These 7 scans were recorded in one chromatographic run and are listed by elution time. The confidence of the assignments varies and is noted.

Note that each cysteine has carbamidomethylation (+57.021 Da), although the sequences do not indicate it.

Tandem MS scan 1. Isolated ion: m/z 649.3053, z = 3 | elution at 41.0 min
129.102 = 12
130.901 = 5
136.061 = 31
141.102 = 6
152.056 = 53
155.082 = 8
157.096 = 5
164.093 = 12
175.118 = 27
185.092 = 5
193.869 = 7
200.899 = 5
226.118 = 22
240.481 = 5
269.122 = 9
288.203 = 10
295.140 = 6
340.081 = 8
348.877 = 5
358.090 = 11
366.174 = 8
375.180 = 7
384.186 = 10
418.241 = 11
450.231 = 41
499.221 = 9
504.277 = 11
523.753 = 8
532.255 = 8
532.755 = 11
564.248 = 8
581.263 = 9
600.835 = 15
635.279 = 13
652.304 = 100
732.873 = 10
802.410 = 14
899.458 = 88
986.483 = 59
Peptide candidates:
1) APGASPGNPLSPS(ph)LSDKDR (50%)
2) APGASPGNPLSPSLS(ph)DKDR (40%)
The fragments leave the site open.
Identified fragments (best match):
- 175.12: y1
- 418.24: y3
- 499.22: y8^2
- 226.12: b3
- 384.19: b5
- 652.30: b8
- 802.41: y7-98
- 899.46: y8-98
- 450.23: y8-98^2
- 986.48: y9-98
- 732.87: y14-98^2
- 366.17: b5-18
- 635.28: b8-17
- 141.10: a2
- 155.08: int. PG
- 157.10: int. SP-28
- 185.09: int. SP
- 269.12: int. PGN

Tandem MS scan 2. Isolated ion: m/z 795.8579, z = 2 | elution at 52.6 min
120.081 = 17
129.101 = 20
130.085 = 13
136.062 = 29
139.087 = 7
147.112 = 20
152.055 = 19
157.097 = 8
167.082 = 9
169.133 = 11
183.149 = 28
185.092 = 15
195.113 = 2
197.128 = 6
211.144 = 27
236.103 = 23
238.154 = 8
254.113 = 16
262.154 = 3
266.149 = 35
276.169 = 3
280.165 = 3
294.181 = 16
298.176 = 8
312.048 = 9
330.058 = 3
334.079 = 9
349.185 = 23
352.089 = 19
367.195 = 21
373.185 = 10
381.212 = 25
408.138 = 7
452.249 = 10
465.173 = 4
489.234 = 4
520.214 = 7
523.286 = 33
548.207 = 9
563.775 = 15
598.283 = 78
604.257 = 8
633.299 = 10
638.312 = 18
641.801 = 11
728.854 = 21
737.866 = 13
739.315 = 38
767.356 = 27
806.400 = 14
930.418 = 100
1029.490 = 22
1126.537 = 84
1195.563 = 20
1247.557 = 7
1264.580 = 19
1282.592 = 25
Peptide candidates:
1) LPSS(ph)PVYEDAASFK (99%)
Identified fragments:
- 147.11: y1
- 294.18: y2
- 381.21: y3
- 452.25: y4
- 523.29: y5
- 638.31: y6
- 767.36: y7
- 930.42: y8
- 1029.49: y9
- 1126.54: y10
- 563.78: y10^2
- 739.32: y13^2
- 211.14: b2
- 298.18: b3
- 465.17: b4
- 129.10: y1-18
- 130.09: y1-17
- 276.17: y2-18
- 1195.56: y11-98
- 598.28: y11-98^2
- 1282.59: y12-98
- 641.80: y12-98^2
- 280.17: b3-18
- 367.20: b4-98
- 183.15: a2
- 157.10: int. PS-28
- 167.08: int. PS-18
- 169.13: int. PV-28
- 185.09: int. PS
- 197.13: int. PV
- 334.08: int. PSS(ph)-18
- 352.09: int. PSS(ph)
- 408.14: int. YED
- 489.23: int. PVYE
- 548.21: int. PSS(ph)PV
- 604.26: int. PVYED
- 120.08: F immonium

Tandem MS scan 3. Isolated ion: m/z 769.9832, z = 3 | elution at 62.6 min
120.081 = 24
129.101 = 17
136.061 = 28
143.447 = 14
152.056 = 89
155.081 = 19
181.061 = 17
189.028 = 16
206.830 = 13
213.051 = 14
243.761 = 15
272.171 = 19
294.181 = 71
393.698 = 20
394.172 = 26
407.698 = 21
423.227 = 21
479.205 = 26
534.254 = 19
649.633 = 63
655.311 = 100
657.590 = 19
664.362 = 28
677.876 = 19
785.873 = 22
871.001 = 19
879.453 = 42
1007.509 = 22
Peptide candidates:
1) KTEMDKSPFNSPS(ph)PQDS(ph)PR (20%)
2) KTEMDKSPFNS(ph)PSPQDS(ph)PR (15%)
3) KTEMDKS(ph)PFNSPSPQDS(ph)PR (10%)
4) anything else (55%)
The fragments leave the site open.
Identified fragments (best match):
- 272.17: y2
- 120.08: F immonium

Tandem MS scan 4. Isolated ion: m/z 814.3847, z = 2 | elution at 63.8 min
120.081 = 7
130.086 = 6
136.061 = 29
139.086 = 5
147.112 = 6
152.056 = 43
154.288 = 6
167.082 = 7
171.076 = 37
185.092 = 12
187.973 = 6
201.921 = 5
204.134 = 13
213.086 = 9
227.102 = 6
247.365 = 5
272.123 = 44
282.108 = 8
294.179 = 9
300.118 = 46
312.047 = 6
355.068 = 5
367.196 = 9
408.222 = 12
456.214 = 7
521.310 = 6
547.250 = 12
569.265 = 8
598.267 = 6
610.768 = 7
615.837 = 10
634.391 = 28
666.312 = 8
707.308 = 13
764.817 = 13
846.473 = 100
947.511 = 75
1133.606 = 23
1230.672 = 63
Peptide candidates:
1) S(ph)TEPSVTPDLLNFK (70%)
2) ST(ph)EPSVTPDLLNFK (30%)
The fragments leave the site open.
Identified fragments (best match):
- 147.11: y1
- 294.18: y2
- 408.22: y3
- 521.31: y4
- 634.39: y5
- 846.47: y7
- 947.51: y8
- 1133.61: y10
- 1230.67: y11
- 615.84: y11^2
- 130.09: y1-17
- 171.08: b2-98
- 300.12: b3-98
- 167.08: int. PS-18
- 185.09: int. PS
- 213.09: int. PD
- 227.10: int. EP
- 120.08: F immonium

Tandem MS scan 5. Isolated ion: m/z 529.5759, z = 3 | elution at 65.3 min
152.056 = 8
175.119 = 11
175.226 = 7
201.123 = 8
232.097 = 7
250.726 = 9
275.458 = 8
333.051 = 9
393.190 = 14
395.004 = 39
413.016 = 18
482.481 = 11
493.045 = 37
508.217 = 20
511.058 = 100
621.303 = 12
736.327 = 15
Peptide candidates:
1) TVQS(ph)LEIDLDSMR (90%)
2) T(ph)VQSLEIDLDSMR (5%)
The fragments leave the site open.
Identified fragments (best match):
- 175.12: y1
- 393.19: y3
- 508.22: y4
- 621.30: y5
- 736.33: y6
- 201.12: b2

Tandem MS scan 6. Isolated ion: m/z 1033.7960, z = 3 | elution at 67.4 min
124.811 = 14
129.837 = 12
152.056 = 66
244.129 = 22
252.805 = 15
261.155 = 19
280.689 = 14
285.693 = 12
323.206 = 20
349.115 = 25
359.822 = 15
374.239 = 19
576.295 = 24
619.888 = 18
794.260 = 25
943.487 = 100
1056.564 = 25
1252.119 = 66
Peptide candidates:
1) TGSSS(ph)PPGGPPKPGSQLDSMLGS(ph)LQSDLNK (30%)
2) TGSS(ph)SPPGGPPKPGSQLDSMLGS(ph)LQSDLNK (10%)
3) TGS(ph)SSPPGGPPKPGSQLDSMLGS(ph)LQSDLNK (10%)
4) anything else (50%)
The fragments leave the site open.
Identified fragments (best match):
- 261.16: y2
- 374.24: y3
- 576.30: y5
- 1252.12: y24^2
- 244.13: y2-17
- 943.49: y9-98
- 1056.56: y10-98
- 323.21: int. PPK

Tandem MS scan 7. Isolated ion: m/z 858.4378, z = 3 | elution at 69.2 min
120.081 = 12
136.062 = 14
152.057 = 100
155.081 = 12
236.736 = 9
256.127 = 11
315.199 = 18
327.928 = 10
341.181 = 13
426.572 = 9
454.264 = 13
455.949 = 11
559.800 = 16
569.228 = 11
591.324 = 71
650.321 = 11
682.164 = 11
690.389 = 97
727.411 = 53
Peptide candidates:
1) (ac)-AQVLHVPAPFPGTPGPAS(ph)PPAFPAK (90%)
Identified fragments:
- 315.20: y3
- 727.41: y7
- 341.18: b3
- 454.26: b4
- 591.32: b5
- 690.39: b6
- 559.80: y12-98^2
- 155.08: int. PG
- 256.13: int. PGT
- 120.08: F immonium

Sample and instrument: Source organism: Homo sapiens. Sample conditions: material: cancer cell line. Proteins were digested with trypsin. The instrument used was Q Exactive Plus.